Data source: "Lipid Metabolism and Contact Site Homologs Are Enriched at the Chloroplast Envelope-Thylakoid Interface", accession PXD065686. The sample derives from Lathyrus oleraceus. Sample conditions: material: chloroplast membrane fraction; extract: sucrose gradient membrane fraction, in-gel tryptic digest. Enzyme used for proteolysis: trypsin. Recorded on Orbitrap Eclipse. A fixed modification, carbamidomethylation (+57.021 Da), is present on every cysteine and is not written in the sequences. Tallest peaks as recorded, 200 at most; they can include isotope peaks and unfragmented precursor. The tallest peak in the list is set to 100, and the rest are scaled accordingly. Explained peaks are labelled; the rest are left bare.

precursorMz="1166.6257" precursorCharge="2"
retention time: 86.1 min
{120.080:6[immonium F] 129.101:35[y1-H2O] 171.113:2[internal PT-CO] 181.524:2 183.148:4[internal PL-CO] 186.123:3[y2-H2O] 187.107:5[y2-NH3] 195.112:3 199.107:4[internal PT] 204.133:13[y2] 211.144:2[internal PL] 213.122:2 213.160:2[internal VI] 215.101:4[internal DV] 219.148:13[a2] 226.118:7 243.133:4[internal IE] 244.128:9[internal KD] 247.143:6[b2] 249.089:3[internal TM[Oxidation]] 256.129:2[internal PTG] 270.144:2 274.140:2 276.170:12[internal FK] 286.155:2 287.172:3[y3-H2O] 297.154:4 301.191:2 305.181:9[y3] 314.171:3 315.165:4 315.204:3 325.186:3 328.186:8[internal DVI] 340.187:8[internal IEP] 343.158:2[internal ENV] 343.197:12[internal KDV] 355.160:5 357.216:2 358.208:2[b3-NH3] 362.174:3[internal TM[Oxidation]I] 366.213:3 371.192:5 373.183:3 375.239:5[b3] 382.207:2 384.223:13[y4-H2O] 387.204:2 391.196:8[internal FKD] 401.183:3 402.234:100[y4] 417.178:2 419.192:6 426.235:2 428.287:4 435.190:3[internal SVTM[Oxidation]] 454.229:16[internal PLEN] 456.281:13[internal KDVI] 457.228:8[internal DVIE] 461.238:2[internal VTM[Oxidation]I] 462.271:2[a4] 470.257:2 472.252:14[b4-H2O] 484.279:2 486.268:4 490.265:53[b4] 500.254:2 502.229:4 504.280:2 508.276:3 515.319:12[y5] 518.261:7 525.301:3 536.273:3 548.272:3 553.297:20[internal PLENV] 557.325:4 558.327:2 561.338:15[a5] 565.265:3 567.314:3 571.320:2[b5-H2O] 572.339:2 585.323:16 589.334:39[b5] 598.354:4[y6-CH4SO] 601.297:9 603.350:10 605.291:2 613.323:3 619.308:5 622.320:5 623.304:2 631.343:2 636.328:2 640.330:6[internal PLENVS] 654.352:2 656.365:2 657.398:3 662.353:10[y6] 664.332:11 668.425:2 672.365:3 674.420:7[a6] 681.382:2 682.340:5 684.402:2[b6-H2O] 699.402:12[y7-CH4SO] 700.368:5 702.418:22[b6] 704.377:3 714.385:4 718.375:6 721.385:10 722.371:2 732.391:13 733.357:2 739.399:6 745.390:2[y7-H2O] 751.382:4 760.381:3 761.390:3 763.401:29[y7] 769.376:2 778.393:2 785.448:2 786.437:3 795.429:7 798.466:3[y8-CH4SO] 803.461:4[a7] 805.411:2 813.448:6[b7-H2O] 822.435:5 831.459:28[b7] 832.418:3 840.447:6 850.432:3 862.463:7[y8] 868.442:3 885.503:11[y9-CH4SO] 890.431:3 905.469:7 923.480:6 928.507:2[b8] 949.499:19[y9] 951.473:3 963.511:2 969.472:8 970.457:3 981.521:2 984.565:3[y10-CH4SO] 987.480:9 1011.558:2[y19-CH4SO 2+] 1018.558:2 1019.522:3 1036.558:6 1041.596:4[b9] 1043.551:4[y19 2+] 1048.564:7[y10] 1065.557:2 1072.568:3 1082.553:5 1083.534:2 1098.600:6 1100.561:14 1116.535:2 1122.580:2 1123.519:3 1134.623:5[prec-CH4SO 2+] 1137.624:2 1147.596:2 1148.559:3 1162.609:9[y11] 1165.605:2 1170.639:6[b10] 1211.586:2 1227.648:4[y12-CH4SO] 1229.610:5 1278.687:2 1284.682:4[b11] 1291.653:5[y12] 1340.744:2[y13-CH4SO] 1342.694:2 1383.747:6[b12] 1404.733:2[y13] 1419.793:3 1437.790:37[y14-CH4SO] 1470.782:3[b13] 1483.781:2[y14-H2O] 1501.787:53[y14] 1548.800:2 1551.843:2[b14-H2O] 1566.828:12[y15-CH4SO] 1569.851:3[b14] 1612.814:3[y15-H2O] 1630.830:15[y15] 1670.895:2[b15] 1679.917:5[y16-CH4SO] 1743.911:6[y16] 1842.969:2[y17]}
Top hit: VFKDVIEPLENVSVTM[Oxidation]IPTGK
ID confidence: 99%
Mods: oxidation on M16 | Formula: C105H174N24O33S | Calculated monoisotopic mass: 2331.2396 Da | Bond coverage: 18 of 20 | Source protein: PsbP C-terminal domain-containing protein (KIW84_035609, A0A9D4Y203) | Measured neutral mass: 2331.237 Da | Residues whose order the peaks leave open: V1-F2, G20-K21